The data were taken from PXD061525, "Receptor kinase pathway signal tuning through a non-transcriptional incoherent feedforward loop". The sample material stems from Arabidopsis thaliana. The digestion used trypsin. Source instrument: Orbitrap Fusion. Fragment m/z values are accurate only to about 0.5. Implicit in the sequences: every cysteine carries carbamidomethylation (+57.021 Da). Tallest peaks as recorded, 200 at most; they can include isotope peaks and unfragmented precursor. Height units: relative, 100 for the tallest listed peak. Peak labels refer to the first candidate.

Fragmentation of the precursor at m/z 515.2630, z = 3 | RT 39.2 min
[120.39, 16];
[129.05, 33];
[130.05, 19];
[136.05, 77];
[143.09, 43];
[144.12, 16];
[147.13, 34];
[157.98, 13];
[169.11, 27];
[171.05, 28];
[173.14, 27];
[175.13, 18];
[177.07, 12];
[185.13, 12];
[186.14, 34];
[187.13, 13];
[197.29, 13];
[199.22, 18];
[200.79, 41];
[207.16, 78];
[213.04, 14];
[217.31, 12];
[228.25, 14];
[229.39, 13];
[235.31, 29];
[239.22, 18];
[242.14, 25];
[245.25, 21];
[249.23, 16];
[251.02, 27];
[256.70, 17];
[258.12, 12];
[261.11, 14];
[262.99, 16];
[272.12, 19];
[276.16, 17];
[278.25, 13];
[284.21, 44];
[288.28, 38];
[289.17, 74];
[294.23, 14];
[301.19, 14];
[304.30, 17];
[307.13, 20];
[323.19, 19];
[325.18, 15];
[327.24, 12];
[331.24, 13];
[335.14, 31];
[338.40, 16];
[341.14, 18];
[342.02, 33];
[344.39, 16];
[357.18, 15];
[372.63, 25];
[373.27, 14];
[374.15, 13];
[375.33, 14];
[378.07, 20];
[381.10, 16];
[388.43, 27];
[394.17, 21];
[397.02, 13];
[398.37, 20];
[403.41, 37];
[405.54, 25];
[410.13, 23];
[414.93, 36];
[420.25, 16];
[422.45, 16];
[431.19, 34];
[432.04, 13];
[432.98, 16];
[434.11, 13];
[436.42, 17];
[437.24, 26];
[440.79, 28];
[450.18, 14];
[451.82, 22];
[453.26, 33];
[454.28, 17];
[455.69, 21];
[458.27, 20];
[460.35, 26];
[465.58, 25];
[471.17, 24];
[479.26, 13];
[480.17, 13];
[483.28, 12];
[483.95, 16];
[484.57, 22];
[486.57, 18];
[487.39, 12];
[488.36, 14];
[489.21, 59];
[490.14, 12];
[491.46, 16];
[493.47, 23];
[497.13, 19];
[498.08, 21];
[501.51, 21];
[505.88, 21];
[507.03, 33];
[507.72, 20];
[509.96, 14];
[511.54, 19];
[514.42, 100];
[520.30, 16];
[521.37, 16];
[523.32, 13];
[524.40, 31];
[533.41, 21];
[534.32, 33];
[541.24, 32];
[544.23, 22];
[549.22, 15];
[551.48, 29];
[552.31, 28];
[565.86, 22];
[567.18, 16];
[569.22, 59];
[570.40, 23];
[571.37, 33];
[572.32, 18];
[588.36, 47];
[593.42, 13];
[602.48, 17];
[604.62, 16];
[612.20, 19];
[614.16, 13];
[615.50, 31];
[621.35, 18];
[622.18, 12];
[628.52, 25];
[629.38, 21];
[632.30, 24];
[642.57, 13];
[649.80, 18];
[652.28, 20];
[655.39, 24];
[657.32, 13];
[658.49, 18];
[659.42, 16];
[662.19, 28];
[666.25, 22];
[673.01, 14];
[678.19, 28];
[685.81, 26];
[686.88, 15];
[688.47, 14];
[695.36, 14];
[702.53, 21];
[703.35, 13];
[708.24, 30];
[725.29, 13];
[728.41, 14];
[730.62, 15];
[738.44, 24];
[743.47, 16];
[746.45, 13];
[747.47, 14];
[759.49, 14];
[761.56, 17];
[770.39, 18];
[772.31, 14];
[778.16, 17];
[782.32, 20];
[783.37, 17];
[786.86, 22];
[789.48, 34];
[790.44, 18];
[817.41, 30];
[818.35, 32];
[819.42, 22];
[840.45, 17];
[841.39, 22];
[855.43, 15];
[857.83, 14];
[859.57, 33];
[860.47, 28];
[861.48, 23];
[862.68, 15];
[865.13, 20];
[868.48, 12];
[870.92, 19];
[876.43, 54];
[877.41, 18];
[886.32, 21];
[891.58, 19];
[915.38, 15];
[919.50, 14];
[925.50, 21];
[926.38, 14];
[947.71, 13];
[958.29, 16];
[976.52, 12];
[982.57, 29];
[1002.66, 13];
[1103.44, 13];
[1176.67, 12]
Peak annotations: y1 +K = 147.13 | y3 +AA = 289.17 | y5 +TV = 489.21 | y6 +V = 588.36 | y8 +SN = 789.48 | y9 +S = 876.43 | y10^2+ +V = 488.36 | y13^2+ +GNY = 655.39 | b5 = 569.22 | b12^2+ = 628.52 | y1-18 = 129.05 | a2 = 207.16 | immonium Y = 136.05 | y5 M+1 = 490.14 | y8 M+1 = 790.44 | y9 M+1 = 877.41
Best hit: SFGNYVSSNVTVAAK [99%]
Monoisotopic mass: 1542.7678 Da | Precursor mass error: -0.4 ppm | Explained intensity: 15% | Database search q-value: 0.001